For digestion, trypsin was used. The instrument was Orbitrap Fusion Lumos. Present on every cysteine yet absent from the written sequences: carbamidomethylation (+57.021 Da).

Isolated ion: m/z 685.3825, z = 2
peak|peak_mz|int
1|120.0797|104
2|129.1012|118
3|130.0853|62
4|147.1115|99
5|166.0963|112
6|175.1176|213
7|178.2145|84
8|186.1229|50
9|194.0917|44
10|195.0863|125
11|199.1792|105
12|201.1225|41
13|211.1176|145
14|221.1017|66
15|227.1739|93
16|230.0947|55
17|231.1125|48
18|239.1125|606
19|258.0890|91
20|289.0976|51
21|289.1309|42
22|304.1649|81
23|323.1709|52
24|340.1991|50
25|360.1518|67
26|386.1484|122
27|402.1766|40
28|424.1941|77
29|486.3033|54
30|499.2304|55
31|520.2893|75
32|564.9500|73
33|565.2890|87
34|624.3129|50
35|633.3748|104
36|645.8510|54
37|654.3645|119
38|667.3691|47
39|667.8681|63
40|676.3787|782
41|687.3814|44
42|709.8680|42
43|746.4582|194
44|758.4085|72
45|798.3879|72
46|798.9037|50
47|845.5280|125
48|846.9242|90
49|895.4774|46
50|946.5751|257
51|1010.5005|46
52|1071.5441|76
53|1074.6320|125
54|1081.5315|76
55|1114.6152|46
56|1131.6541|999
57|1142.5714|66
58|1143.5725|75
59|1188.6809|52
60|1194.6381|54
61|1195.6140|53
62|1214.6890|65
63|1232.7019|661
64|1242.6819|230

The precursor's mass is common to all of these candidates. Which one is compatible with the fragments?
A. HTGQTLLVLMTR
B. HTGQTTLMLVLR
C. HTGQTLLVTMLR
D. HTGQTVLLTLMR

Choice D (HTGQTVLLTLMR). Matches (b and y ions) = 9 for A, 8 for B, 9 for C and 12 for D.

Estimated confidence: 0.99
Peak assignments:
175.1176 → y1+
199.1792 → LL-CO internal
201.1225 → TV internal
211.1176 → a2+
221.1017 → b2-H2O+
227.1739 → LL internal
239.1125 → b2+
289.1309 → y2-NH3+
424.1941 → b4+
520.2893 → y4+
624.3129 → b6+
633.3748 → y5+
676.3787 → p-H2O++
746.4582 → y6+
845.5280 → y7+
946.5751 → y8+
1074.6320 → y9+
1131.6541 → y10+
1214.6890 → y11-H2O+
1232.7019 → y11+